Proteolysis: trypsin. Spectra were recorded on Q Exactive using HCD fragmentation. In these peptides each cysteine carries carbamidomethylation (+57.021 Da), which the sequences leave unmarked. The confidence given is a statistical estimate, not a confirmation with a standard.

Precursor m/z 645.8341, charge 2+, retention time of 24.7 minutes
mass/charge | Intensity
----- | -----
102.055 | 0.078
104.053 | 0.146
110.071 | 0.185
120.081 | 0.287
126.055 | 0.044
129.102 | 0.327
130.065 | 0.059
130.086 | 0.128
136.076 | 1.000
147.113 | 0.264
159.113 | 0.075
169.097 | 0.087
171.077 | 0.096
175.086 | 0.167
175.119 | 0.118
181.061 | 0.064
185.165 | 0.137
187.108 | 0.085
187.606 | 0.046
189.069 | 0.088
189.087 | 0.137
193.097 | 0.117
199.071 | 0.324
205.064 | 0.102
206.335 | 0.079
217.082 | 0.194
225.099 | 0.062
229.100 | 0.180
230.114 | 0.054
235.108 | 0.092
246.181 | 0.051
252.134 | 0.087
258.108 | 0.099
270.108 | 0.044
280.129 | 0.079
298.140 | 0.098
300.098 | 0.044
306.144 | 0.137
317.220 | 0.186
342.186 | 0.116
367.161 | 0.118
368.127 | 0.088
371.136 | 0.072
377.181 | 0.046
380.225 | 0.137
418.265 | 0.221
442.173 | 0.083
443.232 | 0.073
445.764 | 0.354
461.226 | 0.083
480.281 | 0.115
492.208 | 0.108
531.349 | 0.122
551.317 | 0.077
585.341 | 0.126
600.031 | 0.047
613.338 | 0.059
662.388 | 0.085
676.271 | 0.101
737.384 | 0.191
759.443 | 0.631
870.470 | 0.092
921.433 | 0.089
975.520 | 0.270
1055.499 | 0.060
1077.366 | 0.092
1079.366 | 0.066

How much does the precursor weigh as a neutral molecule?
First m/z − 1.00728, then × 2: 1289.654 Da.

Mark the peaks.
147.11 (y1 +K), 317.22 (y3 +GL), 418.27 (y4 +T), 531.35 (y5 +L), 662.39 (y6 +M), 759.44 (y7 +P), 380.23 (y7++), 975.52 (y9 +SE), 217.08 (b2 +ES), 129.10 (y1-H2O), 130.09 (y1-NH3), 870.47 (y8-H2O), 199.07 (b2-H2O), 298.14 (b3-H2O), 102.06 (a1), 189.09 (a2), 342.19 (internal PML), 443.23 (internal PMLT), 613.34 (internal PMLTGL), 104.05 (Imm-M)

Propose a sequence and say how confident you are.
  ESVSEPMLTGLK: very high, 99%